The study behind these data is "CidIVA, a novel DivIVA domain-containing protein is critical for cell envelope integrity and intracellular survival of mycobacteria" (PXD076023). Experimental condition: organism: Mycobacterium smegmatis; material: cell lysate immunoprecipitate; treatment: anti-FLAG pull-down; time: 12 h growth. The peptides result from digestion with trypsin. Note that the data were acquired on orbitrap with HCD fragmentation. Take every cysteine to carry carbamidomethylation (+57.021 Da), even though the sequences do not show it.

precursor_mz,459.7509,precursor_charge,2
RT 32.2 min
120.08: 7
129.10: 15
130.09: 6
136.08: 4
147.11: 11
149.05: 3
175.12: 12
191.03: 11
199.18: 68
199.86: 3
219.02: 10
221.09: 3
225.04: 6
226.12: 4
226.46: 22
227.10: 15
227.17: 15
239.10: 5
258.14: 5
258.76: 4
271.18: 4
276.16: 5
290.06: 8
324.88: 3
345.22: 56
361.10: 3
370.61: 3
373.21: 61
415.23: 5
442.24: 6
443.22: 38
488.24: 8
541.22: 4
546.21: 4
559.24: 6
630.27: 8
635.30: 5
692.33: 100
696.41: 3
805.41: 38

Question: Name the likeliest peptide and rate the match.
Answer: ILGFDPEK
Probability correct: 99%

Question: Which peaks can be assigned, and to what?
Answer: y6 (692.33), a2 (199.18), y3 (373.21), y7 (805.41), int. PE (227.10), b2 (227.17), y1-H2O (129.10), y1 (147.11), y4 (488.24), F immonium (120.08), y1-NH3 (130.09), y2 (276.16), y2-H2O (258.14), y5 (635.30)

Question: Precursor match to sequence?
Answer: The calculated value is m/z 459.7502, and the resulting error is +1.5 ppm.

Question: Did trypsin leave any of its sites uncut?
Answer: None.

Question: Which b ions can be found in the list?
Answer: b2.